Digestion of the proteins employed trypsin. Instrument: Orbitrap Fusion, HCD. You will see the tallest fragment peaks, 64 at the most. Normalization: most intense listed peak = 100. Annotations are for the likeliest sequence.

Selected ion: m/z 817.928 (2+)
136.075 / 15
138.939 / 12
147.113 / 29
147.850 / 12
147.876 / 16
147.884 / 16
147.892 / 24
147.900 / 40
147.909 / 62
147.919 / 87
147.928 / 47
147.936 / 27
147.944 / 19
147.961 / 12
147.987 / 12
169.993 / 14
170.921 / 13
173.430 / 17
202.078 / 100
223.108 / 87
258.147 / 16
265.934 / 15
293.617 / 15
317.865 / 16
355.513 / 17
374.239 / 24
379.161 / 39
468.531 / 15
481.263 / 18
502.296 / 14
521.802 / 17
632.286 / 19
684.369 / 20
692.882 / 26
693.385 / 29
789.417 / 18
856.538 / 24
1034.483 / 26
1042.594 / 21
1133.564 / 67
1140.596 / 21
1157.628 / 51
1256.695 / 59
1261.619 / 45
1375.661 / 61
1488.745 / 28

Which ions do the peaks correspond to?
[(136.075, "imm(Y)"), (147.113, "y1"), (223.108, "a2"), (374.239, "y3"), (379.161, "b3"), (502.296, "y4"), (521.802, "y9^2+"), (684.369, "y12-NH3^2+"), (692.882, "y12^2+"), (693.385, "y12^2+ isotope"), (856.538, "y7"), (1034.483, "b9"), (1042.594, "y9"), (1133.564, "b10"), (1140.596, "y10-NH3"), (1157.628, "y10"), (1256.695, "y11"), (1261.619, "b11"), (1375.661, "b12"), (1488.745, "b13")]

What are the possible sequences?
* SYQVDADRVVQNIK | 99%